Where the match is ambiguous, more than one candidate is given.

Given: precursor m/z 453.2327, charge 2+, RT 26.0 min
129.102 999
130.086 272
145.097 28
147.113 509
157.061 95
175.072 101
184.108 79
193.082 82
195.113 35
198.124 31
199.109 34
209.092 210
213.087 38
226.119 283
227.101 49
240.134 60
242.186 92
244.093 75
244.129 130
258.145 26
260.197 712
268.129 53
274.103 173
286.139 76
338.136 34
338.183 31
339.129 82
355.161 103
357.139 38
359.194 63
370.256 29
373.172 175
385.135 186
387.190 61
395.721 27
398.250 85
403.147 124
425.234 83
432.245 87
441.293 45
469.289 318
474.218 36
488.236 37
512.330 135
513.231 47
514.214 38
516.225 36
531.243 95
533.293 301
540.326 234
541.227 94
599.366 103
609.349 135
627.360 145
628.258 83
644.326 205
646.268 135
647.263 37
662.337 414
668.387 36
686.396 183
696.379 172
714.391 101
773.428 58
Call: DKETGDIK, almost certain
PTMs: none; Molecular formula: C37H64N10O16; Calculated mass: 904.4502 Da; Error: +0.7 ppm; Intensity explained: 61%; Backbone bonds with an ion: 7 of 7; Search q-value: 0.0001; Organism: Homo sapiens; Observed mass: 904.451 Da; Stretches of unproven order: none
Marked peaks:
129.102: y1-H2O+
130.086: y1-NH3+
147.113: y1+
226.119: b2-H2O+
227.101: b2-NH3+
242.186: y2-H2O+
244.129: b2+
258.145: y5-H2O++
260.197: y2+
274.103: int. TGD
286.139: int. GDI
355.161: b3-H2O+
359.194: int. KET
373.172: b3+
387.190: int. TGDI
395.721: y7++
403.147: int. ETGD
432.245: y4+
474.218: b4+
513.231: b5-H2O+
514.214: b5-NH3+
531.243: b5+
533.293: y5+
628.258: b6-H2O+
644.326: y6-H2O+
646.268: b6+
662.337: y6+
Looks chimeric with: RAAVAASSSS (2+), giving y2+ 193.082, b4+ 398.250, b5+ 469.289, b6+ 540.326, b7+ 627.360, b8+ 714.391

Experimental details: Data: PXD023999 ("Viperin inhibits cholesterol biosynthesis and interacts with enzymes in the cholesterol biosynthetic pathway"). The sample was sourced from Homo sapiens. The protease here was trypsin. Note that the data were acquired on Orbitrap Fusion with HCD fragmentation.